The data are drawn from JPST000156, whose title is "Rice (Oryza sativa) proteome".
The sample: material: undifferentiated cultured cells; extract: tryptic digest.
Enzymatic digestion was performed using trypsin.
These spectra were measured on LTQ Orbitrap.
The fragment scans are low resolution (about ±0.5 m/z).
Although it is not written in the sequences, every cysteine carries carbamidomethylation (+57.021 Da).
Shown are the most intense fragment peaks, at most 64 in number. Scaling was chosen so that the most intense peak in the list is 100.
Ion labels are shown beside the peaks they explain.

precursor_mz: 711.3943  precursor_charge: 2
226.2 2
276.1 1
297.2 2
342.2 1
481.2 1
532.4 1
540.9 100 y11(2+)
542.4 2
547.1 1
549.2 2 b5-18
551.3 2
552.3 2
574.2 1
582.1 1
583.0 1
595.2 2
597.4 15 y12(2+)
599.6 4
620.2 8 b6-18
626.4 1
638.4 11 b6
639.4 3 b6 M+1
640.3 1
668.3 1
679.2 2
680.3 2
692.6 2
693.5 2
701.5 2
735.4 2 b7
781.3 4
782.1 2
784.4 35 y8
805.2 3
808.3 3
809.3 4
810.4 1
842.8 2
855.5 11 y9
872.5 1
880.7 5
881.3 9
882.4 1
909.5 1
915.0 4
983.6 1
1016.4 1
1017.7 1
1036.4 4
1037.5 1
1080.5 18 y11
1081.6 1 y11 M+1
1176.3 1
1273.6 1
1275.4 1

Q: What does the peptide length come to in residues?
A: It contains 14 residues.

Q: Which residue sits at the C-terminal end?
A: K (lysine).

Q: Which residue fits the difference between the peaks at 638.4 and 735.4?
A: The distance between the peaks is 97.0, which fits the residue mass of proline (P), 97.1.

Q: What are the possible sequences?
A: EVLPQAPPAAAMVK - 99%

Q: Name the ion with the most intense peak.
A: The peak at m/z 540.9 comes from y11(2+), that is, the last 11 residues (PQAPPAAAMVK), charge 2+.

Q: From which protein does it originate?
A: Eukaryotic translation initiation factor 5B (OsJ_19759, B9FJ04), residues 345 to 358 (shared; other genes: 2).